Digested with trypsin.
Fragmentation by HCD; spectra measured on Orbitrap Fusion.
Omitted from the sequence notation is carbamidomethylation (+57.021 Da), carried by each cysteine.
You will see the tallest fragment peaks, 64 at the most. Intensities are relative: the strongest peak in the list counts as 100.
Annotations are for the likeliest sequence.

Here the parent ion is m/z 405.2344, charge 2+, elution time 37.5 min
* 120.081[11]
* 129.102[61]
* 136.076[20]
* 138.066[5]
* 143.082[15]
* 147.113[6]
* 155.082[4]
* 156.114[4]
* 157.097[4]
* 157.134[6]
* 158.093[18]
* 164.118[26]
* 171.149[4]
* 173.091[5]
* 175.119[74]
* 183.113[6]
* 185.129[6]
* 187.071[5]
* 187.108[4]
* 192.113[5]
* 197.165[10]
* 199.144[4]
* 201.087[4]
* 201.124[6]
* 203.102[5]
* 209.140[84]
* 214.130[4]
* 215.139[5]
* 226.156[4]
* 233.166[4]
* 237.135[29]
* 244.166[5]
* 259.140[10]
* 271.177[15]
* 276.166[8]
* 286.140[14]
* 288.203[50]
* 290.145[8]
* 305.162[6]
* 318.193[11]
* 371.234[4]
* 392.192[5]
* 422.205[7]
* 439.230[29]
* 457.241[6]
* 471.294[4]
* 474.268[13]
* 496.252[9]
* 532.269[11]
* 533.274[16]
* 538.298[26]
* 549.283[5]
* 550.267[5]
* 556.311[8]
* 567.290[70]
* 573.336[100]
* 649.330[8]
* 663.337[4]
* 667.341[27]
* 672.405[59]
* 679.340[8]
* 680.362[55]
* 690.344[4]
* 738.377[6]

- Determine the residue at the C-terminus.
  R, that is, arginine.

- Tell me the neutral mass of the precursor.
  Neutral mass: 808.454 Da; formula: (m/z − 1.00728) × 2.

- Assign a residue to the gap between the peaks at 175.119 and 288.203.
  With a residue mass of 113.084, leucine or isoleucine (L/I) matches the gap of 113.084.

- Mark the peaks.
  175.119 y1
288.203 y2
474.268 y4
573.336 y5
672.405 y6
237.135 b2
158.093 y1-NH3
271.177 y2-NH3
457.241 y4-NH3
556.311 y5-NH3
318.193 b3-H2O
209.140 a2
129.102 internal VG-CO
157.097 internal VG
171.149 internal VV-CO
187.071 internal GE
199.144 internal VV
286.140 internal VGE

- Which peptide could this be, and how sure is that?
  HVVGEIR
How sure: 0.99
Alternative assignments: none

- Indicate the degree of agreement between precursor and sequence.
  The error is -1.6 ppm, given a calculated m/z of 405.2350.

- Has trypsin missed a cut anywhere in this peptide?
  No missed cleavages.

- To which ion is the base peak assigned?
  Assignment for m/z 573.336: y5, i.e. the last 5 residues (VGEIR), charge 1+.

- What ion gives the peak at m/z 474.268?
  Identity of m/z 474.268: y4 - the last 4 residues (GEIR), charge 1+.